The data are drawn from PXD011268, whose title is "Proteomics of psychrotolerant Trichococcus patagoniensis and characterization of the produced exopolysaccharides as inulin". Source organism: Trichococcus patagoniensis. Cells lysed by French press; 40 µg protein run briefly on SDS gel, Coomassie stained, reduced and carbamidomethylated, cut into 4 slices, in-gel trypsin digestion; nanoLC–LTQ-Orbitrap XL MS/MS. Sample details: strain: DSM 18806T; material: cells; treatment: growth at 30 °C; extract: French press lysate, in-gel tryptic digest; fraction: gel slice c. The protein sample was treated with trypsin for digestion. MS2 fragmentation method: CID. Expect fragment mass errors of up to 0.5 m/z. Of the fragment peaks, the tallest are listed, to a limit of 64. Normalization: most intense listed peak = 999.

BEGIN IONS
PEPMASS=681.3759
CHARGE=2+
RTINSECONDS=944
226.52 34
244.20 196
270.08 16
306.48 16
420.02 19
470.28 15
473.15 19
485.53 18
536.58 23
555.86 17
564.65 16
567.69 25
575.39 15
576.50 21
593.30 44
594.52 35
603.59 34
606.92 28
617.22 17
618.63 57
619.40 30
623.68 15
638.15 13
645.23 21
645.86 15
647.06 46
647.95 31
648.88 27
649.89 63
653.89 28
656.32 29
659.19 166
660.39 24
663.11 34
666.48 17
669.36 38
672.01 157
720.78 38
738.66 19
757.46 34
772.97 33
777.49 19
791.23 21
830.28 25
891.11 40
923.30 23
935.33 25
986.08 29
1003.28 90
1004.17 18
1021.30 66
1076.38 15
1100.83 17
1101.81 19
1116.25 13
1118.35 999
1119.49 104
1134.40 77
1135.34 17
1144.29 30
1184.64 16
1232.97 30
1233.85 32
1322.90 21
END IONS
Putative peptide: KVISQQYGVDPK
Assignment confidence: 0.99
Modified residues: none | Molecular formula: C61H100N16O19 | Theoretical neutral mass: 1360.7351 Da | Share of listed intensity explained: 54% | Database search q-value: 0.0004 | Organism: Trichococcus patagoniensis | Measured neutral mass: 1360.737 Da | Stretches of unproven order: K1-V2, S4-D10, P11-K12
Interpreted peaks:
1118.35  b10+
244.20  y2+
672.01  precursor-H2O++
1119.49  b10+ M+1
1003.28  b9+ or y9-H2O+
1134.40  y10+
1021.30  y9+
656.32  a6+
830.28  b7-NH3+
567.69  y10++
1135.34  y10+ M+1